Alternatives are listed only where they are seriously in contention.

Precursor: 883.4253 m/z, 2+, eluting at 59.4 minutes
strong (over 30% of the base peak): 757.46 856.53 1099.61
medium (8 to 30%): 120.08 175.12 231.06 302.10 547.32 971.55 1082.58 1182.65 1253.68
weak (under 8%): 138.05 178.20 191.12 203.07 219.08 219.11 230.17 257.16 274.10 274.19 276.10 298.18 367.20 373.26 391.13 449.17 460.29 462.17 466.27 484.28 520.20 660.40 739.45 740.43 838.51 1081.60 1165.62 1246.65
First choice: DDAFAM(ox)QDVPLSSVVR - near certain
Formula: C75H120N20O27S | Calculated monoisotopic mass: 1764.8353 Da | Explained intensity: 94% | Cleavages seen: 14 of 15 | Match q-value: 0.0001 | Organism: Mus musculus | Precursor neutral mass: 1764.836 Da
Ion assignments:
* 175.12 = y1 +R
* 274.19 = y2 +V
* 373.26 = y3 +V
* 460.29 = y4 +S
* 547.32 = y5 +S
* 660.40 = y6 +L
* 757.46 = y7 +P
* 856.53 = y8 +V
* 971.55 = y9 +D
* 1099.61 = y10 +Q
* 1246.65 = y11 +M(ox)
* 231.06 = b2 +DD
* 302.10 = b3 +A
* 449.17 = b4 +F
* 520.20 = b5 +A
* 257.16 = y2-NH3
* 739.45 = y7-H2O
* 740.43 = y7-NH3
* 838.51 = y8-H2O
* 1081.60 = y10-H2O
* 1082.58 = y10-NH3
* 1182.65 = y11-CH4SO
* 1253.68 = y12-CH4SO
* 203.07 = a2
* 274.10 = a3
* 191.12 = internal-AF-CO
* 219.08 = internal-AM(ox)
* 219.11 = internal-AF
* 276.10 = internal-M(ox)Q
* 298.18 = internal-PLS
* 391.13 = internal-M(ox)QD
* 462.17 = internal-AM(ox)QD
* 484.28 = internal-PLSSV
* 120.08 = imm(F)

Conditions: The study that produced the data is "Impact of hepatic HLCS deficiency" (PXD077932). The sample material stems from Mus musculus. Experimental condition: run type: fraction series; material: liver; genotype: Hlcs floxed; time: 24 h fasted; tmt mix: eGFP-injected control and iCre-injected Hlcs liver knockout; fraction: 5. The protein sample was treated with trypsin for digestion. Precursors were fragmented using HCD; instrument: Orbitrap Fusion Lumos.